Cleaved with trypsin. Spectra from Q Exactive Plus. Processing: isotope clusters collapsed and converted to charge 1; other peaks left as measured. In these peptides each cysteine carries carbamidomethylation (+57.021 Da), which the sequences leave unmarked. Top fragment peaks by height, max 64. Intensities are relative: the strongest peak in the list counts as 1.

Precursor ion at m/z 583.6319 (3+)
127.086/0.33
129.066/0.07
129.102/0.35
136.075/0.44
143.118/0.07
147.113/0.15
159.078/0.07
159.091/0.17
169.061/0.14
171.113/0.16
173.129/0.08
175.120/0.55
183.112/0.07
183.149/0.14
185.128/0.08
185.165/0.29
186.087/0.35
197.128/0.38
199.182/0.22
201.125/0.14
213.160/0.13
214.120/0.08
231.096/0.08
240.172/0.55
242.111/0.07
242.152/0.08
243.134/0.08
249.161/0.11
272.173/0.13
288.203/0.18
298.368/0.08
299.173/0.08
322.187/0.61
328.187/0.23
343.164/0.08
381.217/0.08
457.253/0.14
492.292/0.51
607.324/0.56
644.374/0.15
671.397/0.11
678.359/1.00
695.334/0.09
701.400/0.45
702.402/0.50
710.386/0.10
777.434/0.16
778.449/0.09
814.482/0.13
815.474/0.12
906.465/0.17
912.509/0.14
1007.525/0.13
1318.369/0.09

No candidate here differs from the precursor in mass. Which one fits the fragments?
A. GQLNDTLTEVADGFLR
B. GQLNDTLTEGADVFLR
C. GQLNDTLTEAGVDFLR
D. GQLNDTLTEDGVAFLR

Choose A, GQLNDTLTEVADGFLR. The number of matched b and y ions is 10 for A, 7 for B, 7 for C and 7 for D.

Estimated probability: 99%
Interpreted peaks: 169.061 b2-NH3, 175.120 y1, 186.087 b2, 288.203 y2, 299.173 b3, 343.164 int LND, 492.292 y4, 607.324 y5, 678.359 y6, 777.434 y7, 906.465 y8, 1007.525 y9